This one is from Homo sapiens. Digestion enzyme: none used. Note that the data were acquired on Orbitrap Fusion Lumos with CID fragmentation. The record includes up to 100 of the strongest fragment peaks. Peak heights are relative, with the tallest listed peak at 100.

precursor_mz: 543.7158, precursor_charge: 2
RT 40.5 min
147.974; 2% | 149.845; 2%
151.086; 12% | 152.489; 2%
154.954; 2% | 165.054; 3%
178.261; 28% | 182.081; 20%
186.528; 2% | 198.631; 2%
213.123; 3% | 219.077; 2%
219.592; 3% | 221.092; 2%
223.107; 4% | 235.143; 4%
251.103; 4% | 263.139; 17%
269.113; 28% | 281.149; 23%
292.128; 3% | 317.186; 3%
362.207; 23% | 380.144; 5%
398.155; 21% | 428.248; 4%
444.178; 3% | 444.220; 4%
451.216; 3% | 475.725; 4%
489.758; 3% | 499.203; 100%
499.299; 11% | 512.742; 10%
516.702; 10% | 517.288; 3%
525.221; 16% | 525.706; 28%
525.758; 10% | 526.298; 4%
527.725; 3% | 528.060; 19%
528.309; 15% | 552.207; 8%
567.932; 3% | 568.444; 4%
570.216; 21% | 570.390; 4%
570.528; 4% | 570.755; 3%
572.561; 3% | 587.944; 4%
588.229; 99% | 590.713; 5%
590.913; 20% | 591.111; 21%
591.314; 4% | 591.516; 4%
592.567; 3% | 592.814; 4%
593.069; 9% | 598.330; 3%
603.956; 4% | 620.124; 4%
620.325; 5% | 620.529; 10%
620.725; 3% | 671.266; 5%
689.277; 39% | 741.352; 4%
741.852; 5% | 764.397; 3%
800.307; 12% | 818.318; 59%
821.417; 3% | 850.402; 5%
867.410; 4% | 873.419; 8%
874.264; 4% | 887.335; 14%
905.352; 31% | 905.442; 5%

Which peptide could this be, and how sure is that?
YSSSYTESY
Assignment confidence: very high, 99%

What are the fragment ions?
499.203 -> y4 | 588.229 -> b5 | 818.318 -> b7 | 689.277 -> b6 | 905.352 -> b8 | 269.113 -> y2 | 570.216 -> b5-H2O | 398.155 -> y3 | 182.081 -> y1 | 887.335 -> b8-H2O | 800.307 -> b7-H2O | 380.144 -> y3-H2O | 671.266 -> b6-H2O | 251.103 -> b2 | 223.107 -> a2

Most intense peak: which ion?
The peak at m/z 499.203 is assigned to y4, which represents the last 4 residues (TESY), charge 1+.

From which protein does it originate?
Polyadenylate-binding protein-interacting protein 1 (PAIP1, Q9H074), residues 140 to 148.